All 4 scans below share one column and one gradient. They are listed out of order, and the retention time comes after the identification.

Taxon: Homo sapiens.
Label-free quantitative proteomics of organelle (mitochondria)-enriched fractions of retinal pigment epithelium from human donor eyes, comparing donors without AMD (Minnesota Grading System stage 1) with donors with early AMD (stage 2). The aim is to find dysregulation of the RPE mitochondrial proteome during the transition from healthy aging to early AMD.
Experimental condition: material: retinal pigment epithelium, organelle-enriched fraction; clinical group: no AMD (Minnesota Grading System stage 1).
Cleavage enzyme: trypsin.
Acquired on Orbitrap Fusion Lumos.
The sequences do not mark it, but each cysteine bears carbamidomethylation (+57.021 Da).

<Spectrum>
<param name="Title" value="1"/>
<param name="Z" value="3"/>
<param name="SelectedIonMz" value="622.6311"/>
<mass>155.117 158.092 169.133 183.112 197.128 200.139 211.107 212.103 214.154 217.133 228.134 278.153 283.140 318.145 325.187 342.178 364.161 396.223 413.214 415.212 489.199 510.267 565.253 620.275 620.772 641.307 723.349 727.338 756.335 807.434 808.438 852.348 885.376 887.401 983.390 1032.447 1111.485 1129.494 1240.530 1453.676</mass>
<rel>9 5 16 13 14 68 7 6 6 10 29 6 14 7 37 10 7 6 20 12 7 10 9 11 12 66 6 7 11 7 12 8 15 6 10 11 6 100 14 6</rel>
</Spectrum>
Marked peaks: y2+ (278.153); y3+ (415.212); y5+ (641.307); y6+ (756.335); y7+ (885.376); y8+ (1032.447); y9+ (1129.494); y9++ (565.253); y12+ (1453.676); y12++ (727.338); b2+ (228.134); b3+ (342.178); b4+ (413.214); b5+ (510.267); y9-H2O+ (1111.485); y10-NH3+ (1240.530); y10-H2O++ (620.275); y10-NH3++ (620.772); b2-NH3+ (211.107); a2+ (200.139); int(PV-CO) (169.133); int(PV) (197.128); int(NAP) (283.140); int(PVQ) (325.187); int(PEH) (364.161); int(LNAP) (396.223); int(PFED) (489.199)
First choice: NLNAPVQPFEDPEHMK 99%
Eluted at 63.4 min

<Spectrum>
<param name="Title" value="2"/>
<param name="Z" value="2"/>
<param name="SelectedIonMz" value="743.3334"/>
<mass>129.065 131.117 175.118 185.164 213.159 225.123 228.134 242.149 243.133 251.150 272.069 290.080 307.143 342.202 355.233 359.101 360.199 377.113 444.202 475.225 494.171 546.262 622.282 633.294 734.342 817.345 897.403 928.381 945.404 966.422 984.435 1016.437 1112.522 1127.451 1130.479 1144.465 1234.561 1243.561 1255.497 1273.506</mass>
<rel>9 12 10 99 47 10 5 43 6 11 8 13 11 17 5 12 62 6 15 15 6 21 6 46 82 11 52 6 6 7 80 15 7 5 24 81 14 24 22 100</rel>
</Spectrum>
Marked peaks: y1+ (175.118); y3+ (360.199); y4+ (475.225); y5+ (546.262); y6+ (633.294); y7+ (734.342); y8+ (897.403); y9+ (984.435); y10+ (1144.465); y11+ (1273.506); b2+ (213.159); b3+ (342.202); y9-H2O+ (966.422); y11-H2O+ (1255.497); a2+ (185.164); int(IE-H2O) (225.123); int(IE) (243.133); int(EC-H2O) (272.069); int(EC) (290.080); int(ECS-H2O) (359.101); int(ECS) (377.113)
First choice: VIECSYTSADGQR 99%
Eluted at 26.2 min

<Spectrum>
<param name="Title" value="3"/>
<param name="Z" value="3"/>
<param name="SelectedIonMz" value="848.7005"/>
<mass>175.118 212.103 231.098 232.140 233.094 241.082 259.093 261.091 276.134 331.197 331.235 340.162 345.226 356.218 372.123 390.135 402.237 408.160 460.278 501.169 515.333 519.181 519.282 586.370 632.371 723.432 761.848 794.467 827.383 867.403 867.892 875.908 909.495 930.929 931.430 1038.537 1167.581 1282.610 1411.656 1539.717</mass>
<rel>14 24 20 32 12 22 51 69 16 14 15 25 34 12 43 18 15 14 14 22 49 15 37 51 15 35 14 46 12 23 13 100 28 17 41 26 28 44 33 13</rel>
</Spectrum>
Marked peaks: y1+ (175.118); y2+ (232.140); y3+ (345.226); y5+ (515.333); y6+ (586.370); y7+ (723.432); y8+ (794.467); y9+ (909.495); y10+ (1038.537); y11+ (1167.581); y12+ (1282.610); y13+ (1411.656); y14+ (1539.717); y15++ (827.383); y16++ (875.908); b2+ (259.093); b3+ (390.135); b4+ (519.181); y14-NH3++ (761.848); y16-NH3++ (867.403); y17-H2O++ (930.929); y17-NH3++ (931.430); b2-H2O+ (241.082); b3-H2O+ (372.123); b4-H2O+ (501.169); a2+ (231.098); int(PN) (212.103); int(EM-CO) (233.094); int(EM) (261.091); int(FQ) (276.134); int(QPN) (340.162); int(MEF) (408.160)
First choice: EEMEFQPNQEDEEDAHAGIIGR 99%
Eluted at 60.8 min

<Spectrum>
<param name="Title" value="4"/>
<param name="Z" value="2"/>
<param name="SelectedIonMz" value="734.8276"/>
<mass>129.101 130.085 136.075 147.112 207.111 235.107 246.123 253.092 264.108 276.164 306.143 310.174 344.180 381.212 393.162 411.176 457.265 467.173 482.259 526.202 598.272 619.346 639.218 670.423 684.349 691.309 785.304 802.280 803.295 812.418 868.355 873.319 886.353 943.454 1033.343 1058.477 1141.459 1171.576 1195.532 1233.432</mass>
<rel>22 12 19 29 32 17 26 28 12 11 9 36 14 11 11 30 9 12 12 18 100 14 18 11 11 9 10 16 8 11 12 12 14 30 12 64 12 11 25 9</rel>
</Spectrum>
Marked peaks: y1+ (147.112); y2+ (310.174); y3+ (381.212); y4+ (482.259); y6+ (684.349); y7+ (812.418); y8+ (943.454); y9+ (1058.477); y10+ (1195.532); y10++ (598.272); y11++ (691.309); b3+ (411.176); b4+ (526.202); b6+ (785.304); b7+ (886.353); y1-H2O+ (129.101); y1-NH3+ (130.085); b10-H2O+ (1141.459); a2+ (246.123); int(HD) (253.092); immonium Y (136.075)
First choice: SWHDMQTTTAYK 99%
Probable co-eluting peptide: SFAECAYGDCCK (2+, m/z 734.27): b2+ (235.107); b3+ (306.143); y3+ (467.173); y5+ (639.218); y6+ (802.280); y7+ (873.319); y8+ (1033.343); y10+ (1233.432)
Eluted at 30.8 min